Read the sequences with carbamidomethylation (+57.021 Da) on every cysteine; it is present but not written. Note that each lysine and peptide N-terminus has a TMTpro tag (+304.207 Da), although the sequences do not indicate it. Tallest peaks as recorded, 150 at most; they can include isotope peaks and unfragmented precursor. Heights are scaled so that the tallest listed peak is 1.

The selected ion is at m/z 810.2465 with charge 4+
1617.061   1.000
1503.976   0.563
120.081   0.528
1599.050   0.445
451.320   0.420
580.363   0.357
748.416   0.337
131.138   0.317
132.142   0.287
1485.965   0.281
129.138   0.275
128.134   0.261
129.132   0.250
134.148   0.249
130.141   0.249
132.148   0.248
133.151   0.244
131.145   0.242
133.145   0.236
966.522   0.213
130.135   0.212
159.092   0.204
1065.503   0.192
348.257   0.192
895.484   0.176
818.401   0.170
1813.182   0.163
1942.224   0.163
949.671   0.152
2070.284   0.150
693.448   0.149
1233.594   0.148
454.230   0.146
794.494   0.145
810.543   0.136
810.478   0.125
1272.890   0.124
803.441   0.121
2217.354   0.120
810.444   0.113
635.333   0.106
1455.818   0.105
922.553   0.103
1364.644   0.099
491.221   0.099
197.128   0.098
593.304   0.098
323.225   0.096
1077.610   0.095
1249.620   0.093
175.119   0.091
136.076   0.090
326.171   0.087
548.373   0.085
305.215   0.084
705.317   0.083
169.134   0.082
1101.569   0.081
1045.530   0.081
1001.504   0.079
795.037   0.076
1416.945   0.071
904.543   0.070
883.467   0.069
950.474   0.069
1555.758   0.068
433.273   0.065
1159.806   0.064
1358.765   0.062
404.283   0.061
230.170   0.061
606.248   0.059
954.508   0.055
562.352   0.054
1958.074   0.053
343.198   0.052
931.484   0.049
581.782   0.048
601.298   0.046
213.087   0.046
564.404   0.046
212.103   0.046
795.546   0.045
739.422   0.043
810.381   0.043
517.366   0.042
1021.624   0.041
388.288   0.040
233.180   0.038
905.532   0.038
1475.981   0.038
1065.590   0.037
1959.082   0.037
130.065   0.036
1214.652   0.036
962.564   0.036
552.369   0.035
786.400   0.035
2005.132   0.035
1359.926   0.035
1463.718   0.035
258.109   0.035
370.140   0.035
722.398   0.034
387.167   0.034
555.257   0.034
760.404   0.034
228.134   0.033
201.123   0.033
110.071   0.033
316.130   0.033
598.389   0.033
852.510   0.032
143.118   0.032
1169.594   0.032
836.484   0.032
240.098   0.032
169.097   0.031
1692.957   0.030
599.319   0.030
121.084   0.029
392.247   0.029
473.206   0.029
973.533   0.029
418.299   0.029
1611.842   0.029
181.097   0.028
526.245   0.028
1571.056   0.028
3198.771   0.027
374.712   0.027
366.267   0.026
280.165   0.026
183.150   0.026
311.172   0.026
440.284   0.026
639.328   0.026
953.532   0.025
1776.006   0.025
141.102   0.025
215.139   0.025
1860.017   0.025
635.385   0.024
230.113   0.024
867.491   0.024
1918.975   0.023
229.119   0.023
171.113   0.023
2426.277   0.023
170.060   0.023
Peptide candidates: {"VLKPLLSGSIPVEQFVQTLEK": "99%"}
Calculated monoisotopic mass: 3236.9570 Da
Backbone bonds with an ion: 18 of 20
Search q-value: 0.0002
Species: Rattus norvegicus
Peaks accounted for:
451.320: y1
580.363: y2
693.448: y3
794.494: y4
922.553: y5
1021.624: y6
404.283: b1
517.366: b2
949.671: b3
1159.806: b5
1272.890: b6
1359.926: b7
1416.945: b8
1503.976: b9
1617.061: b10
1813.182: b12
1942.224: b13
2070.284: b14
2217.354: b15
562.352: y2-H2O
904.543: y5-H2O
905.532: y5-NH3
1485.965: b9-H2O
1599.050: b10-H2O
1475.981: a9
169.134: PV-CO internal
197.128: PV internal
201.123: LS internal
212.103: QT-H2O internal
215.139: TL internal
228.134: VQ internal
229.119: VE internal
230.113: QT internal
240.098: EQ-H2O internal
258.109: EQ internal
326.171: PVE internal
343.198: QTL internal
454.230: PVEQ internal
601.298: PVEQF internal
120.081: immonium F
305.215: tag ion
128.134: tag reporter
129.132: tag reporter
129.138: tag reporter
130.135: tag reporter
130.141: tag reporter
131.138: tag reporter
131.145: tag reporter
132.142: tag reporter
132.148: tag reporter
133.145: tag reporter
133.151: tag reporter
134.148: tag reporter
121.084: immonium F M+1

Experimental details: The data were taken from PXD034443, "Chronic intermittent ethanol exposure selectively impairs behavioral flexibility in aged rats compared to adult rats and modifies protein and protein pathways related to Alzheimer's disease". Species sampled: Rattus norvegicus. Sample conditions: material: hippocampus; time: aged (70 weeks old at start); tmt mix: ethanol gavage and water gavage rats; fraction: 1. Proteolysis was carried out with trypsin. The instrument used was Q Exactive HF.